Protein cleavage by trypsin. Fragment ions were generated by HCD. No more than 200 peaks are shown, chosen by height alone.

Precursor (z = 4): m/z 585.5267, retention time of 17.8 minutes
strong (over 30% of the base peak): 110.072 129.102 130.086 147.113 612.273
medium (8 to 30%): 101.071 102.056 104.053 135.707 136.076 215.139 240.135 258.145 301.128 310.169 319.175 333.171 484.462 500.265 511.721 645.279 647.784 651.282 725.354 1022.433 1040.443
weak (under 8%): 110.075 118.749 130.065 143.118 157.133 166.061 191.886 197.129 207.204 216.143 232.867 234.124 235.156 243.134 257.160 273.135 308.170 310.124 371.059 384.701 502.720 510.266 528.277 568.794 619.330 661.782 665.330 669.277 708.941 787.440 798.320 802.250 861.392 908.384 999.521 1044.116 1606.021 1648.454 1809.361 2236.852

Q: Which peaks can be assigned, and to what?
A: Imm-H (110.072) | y1-H2O (129.102) | int PDRQD (612.273) | y1 (147.113) | y1-NH3 (130.086) | y8++ (500.265) | Imm-Y (136.076) | a2 (215.139) | b8 (1040.443) | b15+++ (651.282) | a1 (102.056) | b8-H2O++ (511.721) | int YH (301.128) | Imm-M (104.053) | y2-NH3 (258.145) | Imm-Q (101.071) | b5++ (333.171) | b8-H2O (1022.433) | int PDRQDI (725.354) | b4 (528.277) | y8 (999.521) | y2-H2O (257.160) | a2 iso1 (216.143) | y6 (787.440) | b5 (665.330) | b7-NH3 (908.384) | int YH-CO (273.135) | y9++ (568.794) | b4-H2O (510.266) | b10-H2O++ (661.782) | b2 (243.134)

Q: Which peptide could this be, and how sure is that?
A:
1. ELERHMEDYHPDRQDIQK - 0.99

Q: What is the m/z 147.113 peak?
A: That peak, m/z 147.113, is y1: the last residue (K), charge 1+.

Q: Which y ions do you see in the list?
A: y1, y6, y8 and y9.

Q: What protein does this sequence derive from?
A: Rho guanine nucleotide exchange factor 7 (Arhgef7, Q9ES28), residues 398 to 415.